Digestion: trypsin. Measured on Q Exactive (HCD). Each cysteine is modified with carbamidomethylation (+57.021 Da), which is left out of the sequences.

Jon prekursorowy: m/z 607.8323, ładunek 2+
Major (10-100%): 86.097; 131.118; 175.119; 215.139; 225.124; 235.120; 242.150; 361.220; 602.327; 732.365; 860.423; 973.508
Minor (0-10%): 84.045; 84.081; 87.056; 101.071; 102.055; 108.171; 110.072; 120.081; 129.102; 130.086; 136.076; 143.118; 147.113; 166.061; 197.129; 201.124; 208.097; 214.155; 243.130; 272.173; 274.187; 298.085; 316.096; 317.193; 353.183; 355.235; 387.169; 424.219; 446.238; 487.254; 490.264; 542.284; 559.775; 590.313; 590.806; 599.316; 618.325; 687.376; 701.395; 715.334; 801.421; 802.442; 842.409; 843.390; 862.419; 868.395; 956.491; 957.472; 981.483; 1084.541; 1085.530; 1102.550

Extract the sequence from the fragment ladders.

The precursor m/z of 607.8323 at charge 2+ translates to a neutral mass of 1213.650 Da.

y ions, from the C-terminus, starting at water plus a proton (19.018):
y1 175.119: +156.101 = R
y2 274.187: +99.068 = V
y3 361.220: +87.033 = S
y4 490.264: +129.044 = E
y5 618.325: +128.061 = Q
y6 732.365: +114.040 = N
y7 860.423: +128.058 = Q
y8 973.508: +113.085 = L/I
Remaining mass between the last y ion and MH+: 241.15 = a gap, perhaps L/I + Q

Beginning at a proton (1.007), read the b ions from the N-terminus:
b2 242.150: +241.143 = a gap, perhaps L/I + Q
b3 355.235: +113.085 = L/I

Putting the steps together: [241.143]LQNQESVR. This is not a full sequence. I and L are not distinguished.

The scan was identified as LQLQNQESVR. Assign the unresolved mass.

The gap of 241.143 is LQ, calculated 241.143.
Peptide mass: 1213.641 Da (calculated).

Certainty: 99%
Peak identities:
mz,ion
175.119,y1
274.187,y2
361.220,y3
490.264,y4
618.325,y5
732.365,y6
860.423,y7
973.508,y8
487.254,y8^2
242.150,b2
355.235,b3
715.334,y6-NH3
842.409,y7-H2O
843.390,y7-NH3
1084.541,y9-NH3
542.284,y9-H2O^2
225.124,b2-NH3
214.155,a2
599.316,parent-NH3^2
84.045,Imm-E-H2O
86.097,Imm-L/I
87.056,Imm-N
101.071,Imm-Q
102.055,Imm-E
Probable second peptide in the scan: LEGNTVGVEAAR, charge 2, m/z 608.33; its peaks: y3 317.193, y4 446.238, y6 602.327, y7 701.395, y8 802.442, y11 1102.550